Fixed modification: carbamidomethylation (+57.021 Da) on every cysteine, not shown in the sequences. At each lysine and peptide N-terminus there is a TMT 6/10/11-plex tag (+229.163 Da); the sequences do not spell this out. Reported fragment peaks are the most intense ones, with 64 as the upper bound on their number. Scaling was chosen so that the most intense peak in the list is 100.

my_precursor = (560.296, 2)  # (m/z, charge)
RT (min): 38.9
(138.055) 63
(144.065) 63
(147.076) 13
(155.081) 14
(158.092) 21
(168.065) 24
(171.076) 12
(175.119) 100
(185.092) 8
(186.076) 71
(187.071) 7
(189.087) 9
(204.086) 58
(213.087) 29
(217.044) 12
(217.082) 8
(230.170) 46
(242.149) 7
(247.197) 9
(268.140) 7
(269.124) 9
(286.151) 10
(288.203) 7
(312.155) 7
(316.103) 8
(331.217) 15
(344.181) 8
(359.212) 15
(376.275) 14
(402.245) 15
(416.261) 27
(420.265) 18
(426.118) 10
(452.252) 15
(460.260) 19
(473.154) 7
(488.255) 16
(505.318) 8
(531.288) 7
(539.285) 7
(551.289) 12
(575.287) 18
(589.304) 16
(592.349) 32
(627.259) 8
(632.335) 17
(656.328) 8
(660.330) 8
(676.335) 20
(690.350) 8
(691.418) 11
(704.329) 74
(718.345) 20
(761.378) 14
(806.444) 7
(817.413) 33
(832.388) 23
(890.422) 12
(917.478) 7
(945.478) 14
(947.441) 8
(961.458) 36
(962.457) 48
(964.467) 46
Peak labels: 175.119 y_1 +R, 288.203 y_2 +L, 402.245 y_3 +N, 531.288 y_4 +E, 660.330 y_5 +E, 331.217 b_1 +T, 460.260 b_2 +E, 589.304 b_3 +E, 718.345 b_4 +E, 832.388 b_5 +N, 945.478 b_6 +L, 158.092 y_1-NH3, 690.350 a_4, 917.478 a_6, 551.289 parent-H2O^2, 230.170 intact tag
Ranking:
1) TEEENLR (confidence 90%)
Mods: only the fixed ones | Chemical formula: C43[13C]4H79N12[15N]O18 | Calculated monoisotopic mass: 1118.5771 Da | Matched intensity: 26% | Cleavages seen: 6 of 6 | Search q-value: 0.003 | Protein match: Cellular tumor antigen p53 (TP53, P04637)

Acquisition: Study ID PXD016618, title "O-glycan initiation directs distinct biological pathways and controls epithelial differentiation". Species: Homo sapiens. Experimental condition: run type: fraction series; strain: HaCaT; material: keratinocyte cell line; extract: Jacalin lectin enriched desialylated O-glycopeptides; method: TMT10plex, Orbitrap Fusion, HCD/ETD; mixed conditions: wild type, GALNT1 knockout, GALNT2 knockout, GALNT3 knockout (three clones each); fraction: high pH wash. The proteins underwent trypsin digestion.